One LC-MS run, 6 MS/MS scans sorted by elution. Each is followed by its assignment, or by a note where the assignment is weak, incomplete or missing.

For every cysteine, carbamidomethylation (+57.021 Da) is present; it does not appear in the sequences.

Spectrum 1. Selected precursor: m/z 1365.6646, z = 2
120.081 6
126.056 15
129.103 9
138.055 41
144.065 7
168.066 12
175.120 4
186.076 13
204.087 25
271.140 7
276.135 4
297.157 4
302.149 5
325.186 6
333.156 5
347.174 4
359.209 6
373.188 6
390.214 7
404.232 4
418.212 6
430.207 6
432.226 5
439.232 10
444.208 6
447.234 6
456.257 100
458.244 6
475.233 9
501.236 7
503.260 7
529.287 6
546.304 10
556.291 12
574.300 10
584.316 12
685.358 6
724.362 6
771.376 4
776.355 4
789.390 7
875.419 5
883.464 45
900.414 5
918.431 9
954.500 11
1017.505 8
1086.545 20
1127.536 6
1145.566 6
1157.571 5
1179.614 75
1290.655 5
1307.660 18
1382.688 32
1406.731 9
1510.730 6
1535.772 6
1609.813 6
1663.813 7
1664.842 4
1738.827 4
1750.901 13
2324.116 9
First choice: unassigned

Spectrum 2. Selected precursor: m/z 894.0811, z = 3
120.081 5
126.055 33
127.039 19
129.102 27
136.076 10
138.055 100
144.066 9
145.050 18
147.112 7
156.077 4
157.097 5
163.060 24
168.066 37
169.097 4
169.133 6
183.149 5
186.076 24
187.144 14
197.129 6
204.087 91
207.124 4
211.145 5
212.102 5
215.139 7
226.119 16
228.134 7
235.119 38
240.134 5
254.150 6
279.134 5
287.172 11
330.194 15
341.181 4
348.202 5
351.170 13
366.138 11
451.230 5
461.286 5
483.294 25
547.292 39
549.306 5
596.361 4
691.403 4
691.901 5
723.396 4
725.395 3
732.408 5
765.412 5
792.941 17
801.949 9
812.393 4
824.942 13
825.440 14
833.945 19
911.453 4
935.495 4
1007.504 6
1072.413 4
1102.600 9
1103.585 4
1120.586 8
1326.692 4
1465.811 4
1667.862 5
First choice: HPILGN(HexNAc2Hex5)ATLPVGM(ox)K
Estimated probability: 0.90
Competing matches: none in contention
Molecular formula: C111H186N20O53S | Intensity explained: 64%
Identified fragments: 129.102 y1-H2O, 138.055 HexNAc fragment, 144.066 HexNAc fragment, 147.112 y1, 157.097 int. VG, 168.066 HexNAc-2H2O, 169.133 int. PV-CO, 183.149 int. PI-CO, 186.076 HexNAc-H2O, 187.144 int. TL-CO, 197.129 int. PV, 204.087 HexNAc, 207.124 a2, 211.145 int. PI, 215.139 int. TL, 235.119 b2, 254.150 int. PVG, 287.172 y3-CH4SO, 330.194 b3-H2O, 348.202 b3, 351.170 y3, 366.138 HexHexNAc, 461.286 b4, 483.294 y5-CH4SO, 547.292 y5, 732.408 Y0^2, 833.945 Y1^2

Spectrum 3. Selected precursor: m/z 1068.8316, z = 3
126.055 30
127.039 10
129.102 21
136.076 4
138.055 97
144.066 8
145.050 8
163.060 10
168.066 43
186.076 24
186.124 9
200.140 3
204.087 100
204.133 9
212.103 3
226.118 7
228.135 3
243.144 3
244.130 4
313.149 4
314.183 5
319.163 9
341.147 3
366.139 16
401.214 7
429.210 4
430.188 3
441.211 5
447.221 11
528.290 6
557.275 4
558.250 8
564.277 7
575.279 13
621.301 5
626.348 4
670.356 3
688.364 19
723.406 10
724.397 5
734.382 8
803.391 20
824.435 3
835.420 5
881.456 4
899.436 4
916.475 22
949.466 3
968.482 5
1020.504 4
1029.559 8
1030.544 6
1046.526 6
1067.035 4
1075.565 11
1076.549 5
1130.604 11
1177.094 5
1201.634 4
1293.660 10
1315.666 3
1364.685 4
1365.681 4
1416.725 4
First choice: AGGKSYGLTN(HexNAc2Hex4)ATIIDIQQDGK
Estimated probability: 0.90
Competing matches: none in contention
Molecular formula: C132H218N28O63 | Intensity explained: 76%
Identified fragments: 129.102 y1-H2O, 136.076 Imm-Y, 138.055 HexNAc fragment, 144.066 HexNAc fragment, 168.066 HexNAc-2H2O, 186.076 HexNAc-H2O, 186.124 y2-H2O, 204.087 HexNAc, 204.133 y2, 243.144 int. GGK, 314.183 b4, 319.163 y3, 366.139 HexHexNAc, 401.214 b5, 429.210 y4-H2O, 430.188 y4-NH3, 447.221 y4, 557.275 y5-H2O, 558.250 y5-NH3, 564.277 b6, 575.279 y5, 621.301 b7, 670.356 y6-H2O, 688.364 y6, 734.382 b8, 803.391 y7, 835.420 b9, 899.436 y8-NH3, 916.475 y8, 949.466 b10, 1020.504 b11, 1029.559 y9, 1075.565 Y0^2, 1130.604 y10, 1177.094 Y1^2, 1201.634 y11, 1315.666 y12, 1416.725 y13

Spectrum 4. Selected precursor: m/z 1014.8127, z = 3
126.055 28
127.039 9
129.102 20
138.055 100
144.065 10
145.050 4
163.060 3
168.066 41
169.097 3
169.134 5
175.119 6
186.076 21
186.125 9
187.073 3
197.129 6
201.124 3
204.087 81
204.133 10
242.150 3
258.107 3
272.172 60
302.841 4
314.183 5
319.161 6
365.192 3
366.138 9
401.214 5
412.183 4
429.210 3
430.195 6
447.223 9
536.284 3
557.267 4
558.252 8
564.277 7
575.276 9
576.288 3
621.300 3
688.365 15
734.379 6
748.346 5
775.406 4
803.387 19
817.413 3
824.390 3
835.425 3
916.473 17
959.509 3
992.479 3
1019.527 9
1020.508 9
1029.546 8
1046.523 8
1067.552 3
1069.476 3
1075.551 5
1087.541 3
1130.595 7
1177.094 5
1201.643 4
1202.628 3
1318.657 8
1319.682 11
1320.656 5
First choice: AGGKSYGLTN(HexNAc2Hex3)ATIIDIQQDGK
Estimated probability: 0.90
Competing matches: none in contention
Molecular formula: C126H208N28O58 | Intensity explained: 69%
Identified fragments: 129.102 y1-H2O, 138.055 HexNAc fragment, 144.065 HexNAc fragment, 168.066 HexNAc-2H2O, 186.076 HexNAc-H2O, 186.125 y2-H2O, 204.087 HexNAc, 204.133 y2, 242.150 int. IQ, 314.183 b4, 319.161 y3, 366.138 HexHexNAc, 401.214 b5, 429.210 y4-H2O, 430.195 y4-NH3, 447.223 y4, 536.284 a6, 557.267 y5-H2O, 558.252 y5-NH3, 564.277 b6, 575.276 y5, 621.300 b7, 688.365 y6, 734.379 b8, 803.387 y7, 817.413 b9-H2O, 835.425 b9, 916.473 y8, 1020.508 b11, 1029.546 y9, 1075.551 Y0^2, 1130.595 y10, 1177.094 Y1^2, 1201.643 y11

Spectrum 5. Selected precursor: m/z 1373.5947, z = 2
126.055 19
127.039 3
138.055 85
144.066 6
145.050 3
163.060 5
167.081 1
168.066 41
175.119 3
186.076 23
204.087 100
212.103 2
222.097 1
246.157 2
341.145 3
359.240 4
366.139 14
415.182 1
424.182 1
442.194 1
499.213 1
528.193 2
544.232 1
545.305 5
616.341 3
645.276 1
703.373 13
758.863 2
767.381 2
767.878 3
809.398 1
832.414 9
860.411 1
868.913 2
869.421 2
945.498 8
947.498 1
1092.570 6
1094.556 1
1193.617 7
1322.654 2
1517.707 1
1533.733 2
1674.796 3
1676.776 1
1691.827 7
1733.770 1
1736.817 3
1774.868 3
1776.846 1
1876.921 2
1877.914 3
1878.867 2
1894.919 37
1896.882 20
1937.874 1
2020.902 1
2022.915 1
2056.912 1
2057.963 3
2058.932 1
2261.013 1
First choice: ASPN(HexNAc2Hex4)ETFLESAGEIAR
Estimated probability: 0.90
Competing matches: none in contention
Molecular formula: C112H180N22O57 | Intensity explained: 81%
Identified fragments: 138.055 HexNAc fragment, 144.066 HexNAc fragment, 168.066 HexNAc-2H2O, 175.119 y1, 186.076 HexNAc-H2O, 204.087 HexNAc, 212.103 int. PN, 246.157 y2, 341.145 int. PNE, 359.240 y3, 366.139 HexHexNAc, 442.194 int. PNET, 499.213 b5, 528.193 Hex2HexNAc, 545.305 y5, 616.341 y6, 703.373 y7, 758.863 y14-NH3^2, 767.381 y14^2, 767.878 y14^2 13C, 832.414 y8, 860.411 b8, 945.498 y9, 1092.570 y10, 1193.617 y11, 1322.654 y12, 1517.707 b15, 1691.827 Y0, 1894.919 Y1

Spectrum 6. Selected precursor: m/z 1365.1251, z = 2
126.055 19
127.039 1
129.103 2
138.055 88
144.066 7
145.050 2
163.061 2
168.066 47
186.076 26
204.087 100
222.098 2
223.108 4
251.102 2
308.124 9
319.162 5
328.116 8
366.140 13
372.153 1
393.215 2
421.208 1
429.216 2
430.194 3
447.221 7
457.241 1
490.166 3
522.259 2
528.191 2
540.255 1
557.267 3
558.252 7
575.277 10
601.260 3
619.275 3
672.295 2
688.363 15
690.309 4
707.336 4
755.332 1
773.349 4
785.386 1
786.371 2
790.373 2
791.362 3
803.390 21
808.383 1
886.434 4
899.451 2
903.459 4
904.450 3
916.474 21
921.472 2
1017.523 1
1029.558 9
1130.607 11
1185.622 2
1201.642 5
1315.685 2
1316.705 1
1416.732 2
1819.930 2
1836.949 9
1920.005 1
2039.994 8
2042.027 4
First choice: unidentified

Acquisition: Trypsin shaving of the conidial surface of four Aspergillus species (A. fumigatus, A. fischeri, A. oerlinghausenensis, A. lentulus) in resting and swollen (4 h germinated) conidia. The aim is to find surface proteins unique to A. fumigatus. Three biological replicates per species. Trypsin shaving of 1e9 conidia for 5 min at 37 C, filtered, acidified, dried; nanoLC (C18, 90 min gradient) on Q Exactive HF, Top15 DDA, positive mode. Sample details: material: conidial surface peptides (trypsin shaving); medium: potato dextrose agar. Protease for the digest: trypsin. Mass spectrometer used: Q Exactive HF.